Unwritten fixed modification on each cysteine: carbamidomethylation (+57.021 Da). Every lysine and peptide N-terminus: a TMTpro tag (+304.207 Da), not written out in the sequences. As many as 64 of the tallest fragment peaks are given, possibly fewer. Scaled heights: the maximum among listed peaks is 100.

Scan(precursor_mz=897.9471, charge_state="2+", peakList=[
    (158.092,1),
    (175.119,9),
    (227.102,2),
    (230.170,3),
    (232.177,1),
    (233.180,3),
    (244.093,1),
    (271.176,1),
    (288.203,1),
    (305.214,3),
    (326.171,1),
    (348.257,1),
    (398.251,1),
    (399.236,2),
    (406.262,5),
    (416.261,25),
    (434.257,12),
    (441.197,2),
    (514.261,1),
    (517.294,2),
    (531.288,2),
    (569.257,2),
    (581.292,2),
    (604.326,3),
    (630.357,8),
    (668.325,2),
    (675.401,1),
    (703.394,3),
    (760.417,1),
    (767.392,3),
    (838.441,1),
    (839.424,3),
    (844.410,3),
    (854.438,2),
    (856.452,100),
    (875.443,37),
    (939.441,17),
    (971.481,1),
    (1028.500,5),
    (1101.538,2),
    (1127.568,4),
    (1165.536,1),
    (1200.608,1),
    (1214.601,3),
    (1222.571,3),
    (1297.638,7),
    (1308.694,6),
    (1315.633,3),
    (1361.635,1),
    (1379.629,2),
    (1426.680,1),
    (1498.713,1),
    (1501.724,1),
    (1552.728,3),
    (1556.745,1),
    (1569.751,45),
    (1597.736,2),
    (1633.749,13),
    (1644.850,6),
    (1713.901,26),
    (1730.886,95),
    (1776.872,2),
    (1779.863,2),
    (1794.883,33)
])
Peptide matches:
  EM[+15.9949]SVGDPEVDQIR, 0.99
PTMs: oxidation on M2 | Elemental formula: C68[13C]7H124N18[15N]2O28S | Error: +0.3 ppm | Matched intensity: 58% | Bonds covered: 11 of 12 | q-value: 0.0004 | Organism: Python bivittatus | Precursor neutral mass: 1793.880 Da | Residues whose order the peaks leave open: P7-E8
Matched peaks: y1-NH3 = 158.092, y1 = 175.119, y2-NH3 = 271.176, y2 = 288.203, whole tag = 305.214, int PEV = 326.171, y3-H2O = 398.251, y3-NH3 = 399.236, a1 = 406.262, y3 = 416.261, b1 = 434.257, int DPEV = 441.197, y4-NH3 = 514.261, b2-CH4SO = 517.294, y4 = 531.288, int PEVDQ = 569.257, b2 = 581.292, b3-CH4SO = 604.326, y5 = 630.357, b3 = 668.325, b4-CH4SO = 703.394, b5-CH4SO = 760.417, b4 = 767.392, y7-H2O = 838.441, y7-NH3 = 839.424, y7 = 856.452, b6-CH4SO = 875.443, b6 = 939.441, y8 = 971.481, y9 = 1028.500, b8-CH4SO = 1101.538, y10 = 1127.568, b8 = 1165.536, b9-CH4SO = 1200.608, y11 = 1214.601, y12-CH4SO = 1297.638, b10-CH4SO = 1315.633, y12 = 1361.635, b10 = 1379.629, p = 1794.883

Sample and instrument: Source organism: Python bivittatus. Sample conditions: material: heart ventricle tissue; mixed: pooled feeding timepoints (TMT multiplex). The digestion used trypsin. The instrument was Q Exactive HF-X. Note that fragments of known charge are reported as if singly charged.